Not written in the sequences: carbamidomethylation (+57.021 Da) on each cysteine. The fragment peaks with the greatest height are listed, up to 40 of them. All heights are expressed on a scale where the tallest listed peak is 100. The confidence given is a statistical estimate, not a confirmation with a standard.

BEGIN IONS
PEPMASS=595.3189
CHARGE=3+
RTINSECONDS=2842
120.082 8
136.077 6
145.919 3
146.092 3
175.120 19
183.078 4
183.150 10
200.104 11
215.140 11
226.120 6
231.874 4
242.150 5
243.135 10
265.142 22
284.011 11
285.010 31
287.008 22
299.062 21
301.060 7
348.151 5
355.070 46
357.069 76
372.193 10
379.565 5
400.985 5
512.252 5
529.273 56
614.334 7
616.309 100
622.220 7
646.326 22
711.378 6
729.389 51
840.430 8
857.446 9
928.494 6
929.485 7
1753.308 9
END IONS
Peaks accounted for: 175.120 (y1 +R), 529.273 (y4 +PQE), 265.142 (y4 2+), 616.309 (y5 +S), 729.389 (y6 +L), 857.446 (y7 +Q), 928.494 (y8 +A), 243.135 (b2 +IQ(deam)), 646.326 (b6), 512.252 (y4-NH3), 711.378 (y6-H2O), 840.430 (y7-NH3), 215.140 (a2), 200.104 (int AQ), 226.120 (int PQ), 242.150 (int QL), 120.082 (Imm-F)
Putative IDs: {"IQ(deam)AQFGPLAQLSPQER": "moderate", "IQAQ(deam)FGPLAQLSPQER": "very weak"}
Localization is not certain.
Protein's organism: Homo sapiens; Neutral mass: 1782.935 Da

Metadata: Sample source (organism): Homo sapiens. Proteins were digested with trypsin. The fragments were produced by HCD.